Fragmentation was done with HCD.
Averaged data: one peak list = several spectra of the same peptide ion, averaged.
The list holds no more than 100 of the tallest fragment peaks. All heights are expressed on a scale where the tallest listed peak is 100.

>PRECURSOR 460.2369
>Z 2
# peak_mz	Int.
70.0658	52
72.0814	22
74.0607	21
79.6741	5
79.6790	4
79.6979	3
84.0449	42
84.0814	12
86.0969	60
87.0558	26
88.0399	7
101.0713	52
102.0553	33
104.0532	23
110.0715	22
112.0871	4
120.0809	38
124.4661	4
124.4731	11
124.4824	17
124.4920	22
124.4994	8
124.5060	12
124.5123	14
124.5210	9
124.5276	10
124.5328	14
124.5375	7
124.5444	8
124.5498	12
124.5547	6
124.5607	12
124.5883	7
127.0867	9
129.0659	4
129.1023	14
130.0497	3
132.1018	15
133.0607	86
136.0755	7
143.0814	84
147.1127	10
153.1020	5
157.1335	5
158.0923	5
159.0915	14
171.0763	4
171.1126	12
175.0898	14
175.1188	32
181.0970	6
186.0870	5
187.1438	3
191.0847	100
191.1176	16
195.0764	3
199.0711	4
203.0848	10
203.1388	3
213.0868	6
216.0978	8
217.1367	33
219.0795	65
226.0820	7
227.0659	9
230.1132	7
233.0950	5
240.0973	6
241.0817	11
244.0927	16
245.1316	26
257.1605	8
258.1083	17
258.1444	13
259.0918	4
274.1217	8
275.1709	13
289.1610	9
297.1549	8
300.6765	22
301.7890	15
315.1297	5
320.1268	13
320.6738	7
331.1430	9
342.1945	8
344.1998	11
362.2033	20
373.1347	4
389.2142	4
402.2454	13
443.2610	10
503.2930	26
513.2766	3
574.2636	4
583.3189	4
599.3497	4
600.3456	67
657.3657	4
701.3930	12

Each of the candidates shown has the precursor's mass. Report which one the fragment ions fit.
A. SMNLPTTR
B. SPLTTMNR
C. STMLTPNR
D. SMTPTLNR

The answer is SMTPTLNR, option D. Ion matches (b and y): 3 for A, 2 for B, 5 for C and 9 for D.

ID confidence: very strong, 99%
Peak assignments: imm. P = 70.0658, imm. T = 74.0607, imm. L/I = 86.0969, imm. N = 87.0558, imm. M = 104.0532, imm. R-NH3 = 112.0871, y1-NH3 = 158.0923, y1 = 175.1188, a2 = 191.0847, b2 = 219.0795, y2 = 289.1610, y5++ = 300.6765, b3 = 320.1268, y6-H2O++ = 342.1945, y3 = 402.2454, y4 = 503.2930, y5-NH3 = 583.3189, y5 = 600.3456, y6 = 701.3930